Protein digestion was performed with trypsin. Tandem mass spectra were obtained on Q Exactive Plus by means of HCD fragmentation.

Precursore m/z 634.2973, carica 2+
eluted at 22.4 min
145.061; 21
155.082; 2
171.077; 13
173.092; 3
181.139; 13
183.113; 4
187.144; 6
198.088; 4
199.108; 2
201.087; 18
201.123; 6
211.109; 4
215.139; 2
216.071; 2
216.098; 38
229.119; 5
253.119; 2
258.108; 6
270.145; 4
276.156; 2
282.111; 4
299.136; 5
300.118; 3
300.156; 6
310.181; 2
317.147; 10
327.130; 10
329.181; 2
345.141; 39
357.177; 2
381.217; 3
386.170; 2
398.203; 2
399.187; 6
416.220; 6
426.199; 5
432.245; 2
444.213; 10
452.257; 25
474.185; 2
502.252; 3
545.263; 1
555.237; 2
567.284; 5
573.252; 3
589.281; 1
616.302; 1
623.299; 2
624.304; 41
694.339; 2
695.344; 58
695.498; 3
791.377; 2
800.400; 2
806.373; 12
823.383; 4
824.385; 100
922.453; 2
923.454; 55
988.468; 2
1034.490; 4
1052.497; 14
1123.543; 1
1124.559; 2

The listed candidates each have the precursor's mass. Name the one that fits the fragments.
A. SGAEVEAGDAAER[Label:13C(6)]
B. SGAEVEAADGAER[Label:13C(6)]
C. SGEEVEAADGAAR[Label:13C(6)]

Answer: A
b and y ions matched to peaks: 16 for A, 14 for B and 3 for C.

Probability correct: 99%
Fragment assignments:
181.14: y_1
310.18: y_2
381.22: y_3
452.26: y_4
567.28: y_5
624.30: y_6
695.34: y_7
824.39: y_8
923.45: y_9
1052.50: y_10
1123.54: y_11
145.06: b_2
216.10: b_3
345.14: b_4
444.21: b_5
573.25: b_6
806.37: y_8-H2O
1034.49: y_10-H2O
198.09: b_3-H2O
327.13: b_4-H2O
426.20: b_5-H2O
555.24: b_6-H2O
317.15: a_4
173.09: int(AE-CO)
201.09: int(AE)
201.12: int(EV-CO)
211.11: int(EV-H2O)
229.12: int(EV)
258.11: int(GAE)
300.16: int(AEV)
357.18: int(GAEV)